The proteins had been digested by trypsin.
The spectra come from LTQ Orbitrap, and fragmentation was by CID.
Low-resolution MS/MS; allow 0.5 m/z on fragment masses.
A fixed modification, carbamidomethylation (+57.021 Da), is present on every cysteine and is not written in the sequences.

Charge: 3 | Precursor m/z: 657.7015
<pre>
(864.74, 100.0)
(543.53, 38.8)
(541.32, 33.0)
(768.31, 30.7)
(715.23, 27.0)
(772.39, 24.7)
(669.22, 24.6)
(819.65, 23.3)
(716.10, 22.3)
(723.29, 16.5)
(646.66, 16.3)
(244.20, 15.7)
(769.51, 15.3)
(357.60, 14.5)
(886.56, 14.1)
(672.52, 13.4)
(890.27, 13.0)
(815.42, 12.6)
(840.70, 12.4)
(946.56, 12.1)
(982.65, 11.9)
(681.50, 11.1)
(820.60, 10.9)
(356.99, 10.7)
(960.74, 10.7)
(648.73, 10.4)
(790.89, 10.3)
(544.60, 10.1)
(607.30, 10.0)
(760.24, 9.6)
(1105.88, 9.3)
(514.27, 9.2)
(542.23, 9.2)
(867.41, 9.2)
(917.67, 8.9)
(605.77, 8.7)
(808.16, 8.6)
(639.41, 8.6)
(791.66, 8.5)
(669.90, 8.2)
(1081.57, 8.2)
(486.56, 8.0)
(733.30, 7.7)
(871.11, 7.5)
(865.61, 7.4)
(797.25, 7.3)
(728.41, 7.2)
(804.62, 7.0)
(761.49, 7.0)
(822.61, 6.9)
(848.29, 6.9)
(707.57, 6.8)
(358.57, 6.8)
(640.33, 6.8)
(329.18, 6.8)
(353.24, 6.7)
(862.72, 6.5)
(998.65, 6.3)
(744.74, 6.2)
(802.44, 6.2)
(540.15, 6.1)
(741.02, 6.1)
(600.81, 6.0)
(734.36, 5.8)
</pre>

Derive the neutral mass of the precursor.
By the relation M = (m/z − 1.00728) × 3, M is 1970.083 Da.

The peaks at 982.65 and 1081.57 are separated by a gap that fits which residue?
Difference 98.92, in line with valine (V) (residue mass 99.07).

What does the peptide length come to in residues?
Length: 19 residues.

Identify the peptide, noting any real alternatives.
VTQVIGAVVDVAFEGELPK
Confidence: secure

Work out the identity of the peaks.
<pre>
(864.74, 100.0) [b17(2+)]
(543.53, 38.8) [y5]
(541.32, 33.0) [b5 or b11(2+)]
(768.31, 30.7) [b8]
(715.23, 27.0) [b14(2+)]
(772.39, 24.7) [y15(2+)]
(669.22, 24.6) [unassigned]
(819.65, 23.3) [y7]
(716.10, 22.3) [unassigned]
(723.29, 16.5) [unassigned]
(646.66, 16.3) [unassigned]
(244.20, 15.7) [y2]
(769.51, 15.3) [unassigned]
(357.60, 14.5) [unassigned]
(886.56, 14.1) [unassigned]
(672.52, 13.4) [y6]
(890.27, 13.0) [y8]
(815.42, 12.6) [unassigned]
(840.70, 12.4) [unassigned]
(946.56, 12.1) [unassigned]
(982.65, 11.9) [b10]
(681.50, 11.1) [unassigned]
(820.60, 10.9) [y7 13C]
(356.99, 10.7) [unassigned]
(960.74, 10.7) [unassigned]
(648.73, 10.4) [unassigned]
(790.89, 10.3) [unassigned]
(544.60, 10.1) [y5 13C]
(607.30, 10.0) [unassigned]
(760.24, 9.6) [unassigned]
(1105.88, 9.3) [unassigned]
(514.27, 9.2) [unassigned]
(542.23, 9.2) [unassigned]
(867.41, 9.2) [b9]
(917.67, 8.9) [unassigned]
(605.77, 8.7) [unassigned]
(808.16, 8.6) [b16(2+)]
(639.41, 8.6) [unassigned]
(791.66, 8.5) [unassigned]
(669.90, 8.2) [unassigned]
(1081.57, 8.2) [b11]
(486.56, 8.0) [y4 or y9-H2O(2+)]
(733.30, 7.7) [unassigned]
(871.11, 7.5) [unassigned]
(865.61, 7.4) [unassigned]
(797.25, 7.3) [unassigned]
(728.41, 7.2) [unassigned]
(804.62, 7.0) [unassigned]
(761.49, 7.0) [unassigned]
(822.61, 6.9) [unassigned]
(848.29, 6.9) [unassigned]
(707.57, 6.8) [unassigned]
(358.57, 6.8) [unassigned]
(640.33, 6.8) [unassigned]
(329.18, 6.8) [b3]
(353.24, 6.7) [unassigned]
(862.72, 6.5) [unassigned]
(998.65, 6.3) [unassigned]
(744.74, 6.2) [unassigned]
(802.44, 6.2) [y7-NH3]
(540.15, 6.1) [unassigned]
(741.02, 6.1) [unassigned]
(600.81, 6.0) [unassigned]
(734.36, 5.8) [unassigned]
</pre>

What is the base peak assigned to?
What appears at m/z 864.74 is b17(2+), namely the first 17 residues (VTQVIGAVVDVAFEGEL), charge 2+.

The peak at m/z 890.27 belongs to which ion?
m/z 890.27 corresponds to y8, i.e. the last 8 residues (AFEGELPK), charge 1+.

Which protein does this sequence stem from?
ATP synthase subunit beta (atpD, B5ZSN7, Rhizobium leguminosarum), residues 15 to 33.